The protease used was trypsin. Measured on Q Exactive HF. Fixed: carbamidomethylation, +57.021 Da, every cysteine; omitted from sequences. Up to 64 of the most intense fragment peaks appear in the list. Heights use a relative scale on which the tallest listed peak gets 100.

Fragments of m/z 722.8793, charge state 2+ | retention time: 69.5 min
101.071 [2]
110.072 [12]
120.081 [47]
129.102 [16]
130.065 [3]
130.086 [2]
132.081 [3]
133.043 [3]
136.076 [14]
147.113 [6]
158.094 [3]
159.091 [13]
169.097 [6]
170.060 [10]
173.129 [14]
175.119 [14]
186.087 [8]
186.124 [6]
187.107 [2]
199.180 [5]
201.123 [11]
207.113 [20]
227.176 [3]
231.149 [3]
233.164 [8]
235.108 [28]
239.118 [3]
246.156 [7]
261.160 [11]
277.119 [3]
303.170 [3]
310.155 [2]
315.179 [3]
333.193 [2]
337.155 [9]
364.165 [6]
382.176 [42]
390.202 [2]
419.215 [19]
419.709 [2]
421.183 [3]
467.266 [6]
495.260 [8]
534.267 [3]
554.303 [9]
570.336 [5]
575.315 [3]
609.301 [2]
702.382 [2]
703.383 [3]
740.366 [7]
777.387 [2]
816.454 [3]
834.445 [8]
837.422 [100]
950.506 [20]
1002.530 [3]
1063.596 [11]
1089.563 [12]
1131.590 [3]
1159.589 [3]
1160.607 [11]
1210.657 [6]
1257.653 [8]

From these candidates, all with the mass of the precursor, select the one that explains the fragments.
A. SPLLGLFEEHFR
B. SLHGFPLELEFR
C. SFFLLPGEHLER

C: SFFLLPGEHLER.

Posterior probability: 0.90
Peak identities:
y7+	837.422
imm(F)	120.081
b3+	382.176
b2+	235.108
a2+	207.113
y8+	950.506
y7++	419.215
y1+	175.119
imm(H)	110.072
int(FL)	261.160
y9+	1063.596
y4+	554.303
b4+	495.260
int(FL-CO)	233.164
y6+	740.366
y10+	1210.657
b3-H2O+	364.165
a4+	467.266
int(LL-CO)	199.180
y1-NH3+	158.094
int(PGEH)	421.183
int(PGEHL)	534.267
int(LL)	227.176